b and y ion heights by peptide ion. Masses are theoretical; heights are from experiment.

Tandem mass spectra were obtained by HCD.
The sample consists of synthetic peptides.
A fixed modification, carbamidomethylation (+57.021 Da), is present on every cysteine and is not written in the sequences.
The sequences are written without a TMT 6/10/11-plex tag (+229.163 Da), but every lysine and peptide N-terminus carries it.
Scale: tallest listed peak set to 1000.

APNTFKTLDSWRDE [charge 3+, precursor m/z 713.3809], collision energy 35
peak 148.060 / 30 y1
peak 263.087 / 70 y2
peak 301.207 / 940 b1
peak 398.260 / 20 b2
peak 419.188 / 50 y3
peak 512.303 / 60 b3
peak 559.342 / 250 b6++
peak 605.268 / 40 y4
peak 609.866 / 160 b7++
peak 613.351 / 90 b4
peak 666.408 / 150 b8++
peak 689.862 / 60 y9++
peak 692.300 / 1000 y5
peak 723.922 / 1000 b9++
peak 760.419 / 40 b5
peak 763.396 / 40 y10++
peak 767.438 / 160 b10++
peak 807.327 / 60 y6
peak 813.920 / 40 y11++
peak 860.477 / 40 b11++
peak 870.941 / 30 y12++
peak 919.468 / 610 y13++
peak 1021.458 / 60 y8

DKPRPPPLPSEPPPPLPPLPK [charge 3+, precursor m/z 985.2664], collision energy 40
peak 237.168 / 20 y2++
peak 345.197 / 80 b1
peak 376.276 / 160 y1
peak 390.763 / 250 y5++
peak 473.328 / 1000 y2
peak 478.308 / 20 b4++
peak 544.357 / 200 y8++
peak 575.361 / 10 b6++
peak 586.413 / 90 y3
peak 592.884 / 50 y9++
peak 623.887 / 20 b7++
peak 641.410 / 40 y10++
peak 680.429 / 80 b8++
peak 683.465 / 180 y4
peak 702.455 / 50 b2
peak 728.956 / 30 b9++
peak 772.472 / 60 b10++
peak 780.518 / 600 y5
peak 836.993 / 160 b11++
peak 885.519 / 260 b12++
peak 934.046 / 70 b13++
peak 955.609 / 60 b4
peak 982.572 / 30 b14++
peak 990.655 / 40 y7
peak 1087.708 / 100 y8
peak 1184.760 / 20 y9
peak 1359.851 / 20 b8
peak 1543.936 / 10 b10
peak 1672.979 / 50 b11

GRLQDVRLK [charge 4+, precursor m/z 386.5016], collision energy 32
peak 222.150 / 40 b2++
peak 287.192 / 10 b1
peak 323.234 / 10 y3++
peak 342.721 / 40 b4++
peak 352.215 / 40 b7+++
peak 372.768 / 1000 y4++
peak 376.276 / 140 y1
peak 400.235 / 730 b5++
peak 430.282 / 60 y5++
peak 449.769 / 40 b6++
peak 489.360 / 110 y2
peak 494.311 / 40 y6++
peak 550.853 / 20 y7++
peak 556.377 / 20 b3

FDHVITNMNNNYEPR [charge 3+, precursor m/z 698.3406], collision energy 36
peak 175.119 / 100 y1
peak 272.172 / 560 y2
peak 315.166 / 820 b3++
peak 364.700 / 350 b4++
peak 377.239 / 40 b1
peak 401.214 / 40 y3
peak 421.242 / 80 b5++
peak 471.766 / 40 b6++
peak 492.266 / 660 b2
peak 528.787 / 50 b7++
peak 564.278 / 70 y4
peak 594.308 / 20 b8++
peak 629.324 / 1000 b3
peak 678.321 / 70 y5
peak 728.393 / 240 b4
peak 792.363 / 80 y6
peak 841.477 / 60 b5
peak 906.406 / 130 y7
peak 1037.447 / 70 y8
peak 1056.568 / 10 b7
peak 1151.490 / 60 y9
peak 1252.537 / 100 y10
peak 1365.622 / 30 y11

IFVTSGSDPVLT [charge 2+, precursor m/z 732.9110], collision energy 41
peak 120.066 / 40 y1
peak 233.150 / 130 y2
peak 343.254 / 550 b1
peak 429.271 / 20 y4
peak 490.323 / 950 b2
peak 589.391 / 920 b3
peak 690.439 / 560 b4
peak 777.471 / 210 b5
peak 834.492 / 200 b6
peak 921.524 / 210 b7
peak 1036.551 / 1000 b8
peak 1133.604 / 30 b9
peak 1232.672 / 10 b10

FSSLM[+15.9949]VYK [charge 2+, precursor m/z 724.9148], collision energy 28
peak 376.276 / 1000 y1
peak 377.239 / 1000 b1
peak 464.271 / 333 b2
peak 539.339 / 1000 y2
peak 551.303 / 333 b3
peak 638.407 / 333 y3
peak 664.387 / 667 b4
peak 1072.591 / 333 y7

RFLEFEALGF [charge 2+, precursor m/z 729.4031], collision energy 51
peak 166.086 / 1000 y1
peak 223.108 / 320 y2
peak 386.271 / 420 b1
peak 461.771 / 200 b5++
peak 526.292 / 180 b6++
peak 533.340 / 110 b2
peak 646.424 / 200 b3
peak 775.466 / 990 b4
peak 922.535 / 150 b5
peak 1051.577 / 330 b6

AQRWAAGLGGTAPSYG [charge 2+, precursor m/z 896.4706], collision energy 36
peak 239.103 / 480 y2
peak 301.207 / 250 b1
peak 326.135 / 190 y3
peak 423.187 / 670 y4
peak 429.266 / 70 b2
peak 494.225 / 80 y5
peak 542.317 / 80 b8++
peak 570.827 / 120 b9++
peak 585.367 / 190 b3
peak 599.338 / 460 b10++
peak 649.862 / 1000 b11++
peak 685.381 / 820 b12++
peak 771.446 / 70 b4
peak 777.423 / 270 b14++
peak 842.483 / 80 b5
peak 913.521 / 80 b6
peak 970.542 / 100 b7
peak 1140.648 / 100 b9
peak 1197.669 / 90 b10
peak 1298.717 / 240 b11
peak 1369.754 / 290 b12

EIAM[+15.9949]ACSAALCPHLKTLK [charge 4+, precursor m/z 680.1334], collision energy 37
peak 359.213 / 62 b1
peak 376.276 / 172 y1
peak 399.941 / 109 y6+++
peak 432.292 / 125 y7+++
peak 472.297 / 78 b2
peak 474.336 / 141 y4++
peak 485.635 / 31 y8+++
peak 489.360 / 47 y2
peak 530.878 / 188 y5++
peak 543.334 / 391 b3
peak 547.009 / 31 y10+++
peak 570.688 / 16 y11+++
peak 590.407 / 94 y3
peak 599.408 / 281 y6++
peak 599.699 / 16 y12+++
peak 647.934 / 1000 y7++
peak 690.369 / 281 b4
peak 727.950 / 344 y8++
peak 761.406 / 234 b5
peak 784.492 / 203 y9++
peak 820.010 / 203 y10++
peak 855.529 / 125 y11++
peak 899.045 / 125 y12++
peak 921.437 / 31 b6
peak 947.665 / 47 y4
peak 979.060 / 31 y13++
peak 1008.469 / 16 b7
peak 1014.579 / 16 y14++
peak 1060.749 / 31 y5
peak 1150.543 / 47 b9
peak 1294.861 / 31 y7